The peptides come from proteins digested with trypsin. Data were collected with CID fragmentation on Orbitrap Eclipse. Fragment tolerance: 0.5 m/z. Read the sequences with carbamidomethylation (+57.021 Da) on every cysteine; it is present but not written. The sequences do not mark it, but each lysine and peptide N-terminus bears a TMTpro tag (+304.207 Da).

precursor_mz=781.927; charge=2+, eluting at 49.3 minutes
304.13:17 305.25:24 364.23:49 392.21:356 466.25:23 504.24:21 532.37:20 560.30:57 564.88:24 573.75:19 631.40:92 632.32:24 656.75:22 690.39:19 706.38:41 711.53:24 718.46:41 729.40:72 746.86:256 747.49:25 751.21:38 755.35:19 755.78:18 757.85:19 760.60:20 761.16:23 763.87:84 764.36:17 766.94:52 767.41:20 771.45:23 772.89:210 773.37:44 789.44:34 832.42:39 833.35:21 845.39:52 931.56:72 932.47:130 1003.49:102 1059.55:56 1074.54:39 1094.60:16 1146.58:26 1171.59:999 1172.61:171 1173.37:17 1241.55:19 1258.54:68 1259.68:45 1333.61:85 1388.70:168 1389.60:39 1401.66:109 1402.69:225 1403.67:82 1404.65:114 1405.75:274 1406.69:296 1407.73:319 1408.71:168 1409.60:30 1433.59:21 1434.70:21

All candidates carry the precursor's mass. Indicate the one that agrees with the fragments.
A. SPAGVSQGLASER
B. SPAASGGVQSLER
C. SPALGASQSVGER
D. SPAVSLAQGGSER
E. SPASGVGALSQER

Selected: B, SPAASGGVQSLER. Matched b and y ions per candidate: 12 for A, 18 for B, 9 for C, 10 for D and 11 for E.

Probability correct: 0.99
Fragment ions:
* 1171.59 = y(12)
* 392.21 = b(1)
* 772.89 = parent-18(2+)
* 1172.61 = y(12) 13C
* 1388.70 = b(12)
* 932.47 = y(9)
* 1003.49 = y(10)
* 631.40 = b(4)
* 931.56 = b(8)
* 560.30 = b(3)
* 1059.55 = b(9)
* 845.39 = y(8)
* 364.23 = a(1)
* 1259.68 = b(11)
* 718.46 = b(5)
* 832.42 = b(7)
* 1074.54 = y(11)
* 1389.60 = b(12) 13C
* 1146.58 = b(10)
* 747.49 = a(6)
* 632.32 = y(5)
* 771.45 = y(7)-17
* 504.24 = y(4)
* 833.35 = b(7) 13C
* 304.13 = y(2)